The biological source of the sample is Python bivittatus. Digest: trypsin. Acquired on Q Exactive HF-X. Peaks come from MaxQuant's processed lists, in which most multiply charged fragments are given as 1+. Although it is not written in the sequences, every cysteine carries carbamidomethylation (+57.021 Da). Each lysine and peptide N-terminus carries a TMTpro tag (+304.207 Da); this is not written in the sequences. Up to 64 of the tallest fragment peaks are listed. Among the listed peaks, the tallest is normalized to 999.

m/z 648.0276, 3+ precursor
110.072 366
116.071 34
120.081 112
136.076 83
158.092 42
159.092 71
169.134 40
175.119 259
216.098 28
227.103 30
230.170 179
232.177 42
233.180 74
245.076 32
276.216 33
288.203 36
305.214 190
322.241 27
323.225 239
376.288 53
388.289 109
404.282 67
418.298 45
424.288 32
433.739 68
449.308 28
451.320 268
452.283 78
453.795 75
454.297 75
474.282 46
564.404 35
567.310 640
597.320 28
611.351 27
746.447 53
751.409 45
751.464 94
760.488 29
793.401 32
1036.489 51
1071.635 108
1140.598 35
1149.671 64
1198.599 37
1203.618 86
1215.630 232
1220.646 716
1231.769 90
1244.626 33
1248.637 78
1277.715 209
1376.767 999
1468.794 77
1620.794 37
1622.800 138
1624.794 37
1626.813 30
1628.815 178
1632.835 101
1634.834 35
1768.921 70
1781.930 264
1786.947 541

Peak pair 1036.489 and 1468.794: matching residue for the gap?
Taking the difference yields 432.305, in agreement with lysine (K) with a TMTpro tag, residue mass 432.302.

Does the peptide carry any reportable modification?
No.

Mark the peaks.
175.12 [y(1)] | 288.20 [y(2)] | 474.28 [y(3)] | 453.80 [y(4)++] | 1149.67 [y(6)] | 452.28 [b(1)] | 567.31 [b(2)] | 793.40 [b(4)] | 1036.49 [b(6)] | 1468.79 [b(7)] | 158.09 [y(1)-NH3] | 424.29 [a(1)] | 120.08 [immonium F] | 159.09 [immonium W] | 305.21 [tag ion] | 454.30 [y(4)++ iso1]

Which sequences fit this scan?
FDPEQDKWIR [firm]

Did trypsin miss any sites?
1 missed, following K7.

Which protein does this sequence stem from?
Titin (TTN, A0A9F5I8Y1), residues 13214 to 13223.

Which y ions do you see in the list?
y1, y2, y3, y4 and y6.